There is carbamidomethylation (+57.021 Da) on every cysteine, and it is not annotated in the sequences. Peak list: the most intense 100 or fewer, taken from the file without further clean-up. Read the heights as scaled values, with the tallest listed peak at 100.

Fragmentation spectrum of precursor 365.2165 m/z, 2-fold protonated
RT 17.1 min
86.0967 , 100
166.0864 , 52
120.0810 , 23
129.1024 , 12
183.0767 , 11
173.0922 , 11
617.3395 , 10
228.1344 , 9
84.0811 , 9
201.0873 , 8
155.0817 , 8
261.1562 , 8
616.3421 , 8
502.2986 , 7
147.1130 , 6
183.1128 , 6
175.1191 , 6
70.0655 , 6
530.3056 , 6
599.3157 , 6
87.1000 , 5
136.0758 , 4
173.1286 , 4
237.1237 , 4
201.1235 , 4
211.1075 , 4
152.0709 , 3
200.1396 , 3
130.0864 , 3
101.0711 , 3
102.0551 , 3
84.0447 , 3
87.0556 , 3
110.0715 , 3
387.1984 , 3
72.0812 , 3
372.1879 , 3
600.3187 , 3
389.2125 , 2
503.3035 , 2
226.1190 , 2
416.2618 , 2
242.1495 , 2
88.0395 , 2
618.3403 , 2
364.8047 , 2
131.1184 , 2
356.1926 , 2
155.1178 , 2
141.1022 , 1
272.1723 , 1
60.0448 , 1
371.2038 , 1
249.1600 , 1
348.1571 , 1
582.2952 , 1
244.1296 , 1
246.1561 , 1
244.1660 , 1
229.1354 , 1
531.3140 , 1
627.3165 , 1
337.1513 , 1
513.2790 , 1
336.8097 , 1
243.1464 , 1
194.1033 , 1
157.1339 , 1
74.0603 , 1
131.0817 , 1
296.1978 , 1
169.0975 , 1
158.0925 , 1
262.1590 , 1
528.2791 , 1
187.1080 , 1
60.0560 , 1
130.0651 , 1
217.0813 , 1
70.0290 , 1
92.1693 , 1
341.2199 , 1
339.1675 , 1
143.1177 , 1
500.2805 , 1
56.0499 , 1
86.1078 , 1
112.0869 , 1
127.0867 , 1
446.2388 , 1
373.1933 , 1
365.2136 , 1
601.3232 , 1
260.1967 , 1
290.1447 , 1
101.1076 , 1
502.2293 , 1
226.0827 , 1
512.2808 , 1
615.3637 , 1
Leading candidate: QVINGAK [40%]
Interpreted peaks: y1 at 147.1130 | y4 at 389.2125 | y5 at 502.2986 | b2 at 228.1344 | b3 at 341.2199 | b5 at 512.2808 | y1-H2O at 129.1024 | y1-NH3 at 130.0864 | y2-NH3 at 201.1235 | y4-H2O at 371.2038 | y4-NH3 at 372.1879 | b2-NH3 at 211.1075 | a1 at 101.0711 | a2 at 200.1396 | parent^2+ at 365.2136 | internal-INGA at 356.1926 | imm. V at 72.0812 | imm. Q-NH3 at 84.0447 | imm. K-NH3 at 84.0811 | imm. L/I at 86.0967 | imm. N at 87.0556 | imm. K at 101.1076 | imm. L/I iso1 at 87.1000 | b2 iso1 at 229.1354 | y4-NH3 iso1 at 373.1933 | y5 iso1 at 503.3035

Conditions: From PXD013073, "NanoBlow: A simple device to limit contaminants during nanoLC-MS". The sample analysed here came from Mus musculus. The sample: material: brain tryptic digest; dose: 100 ng peptide injected. Peptides were generated by digestion with trypsin. MS/MS on Q Exactive, fragmentation by HCD.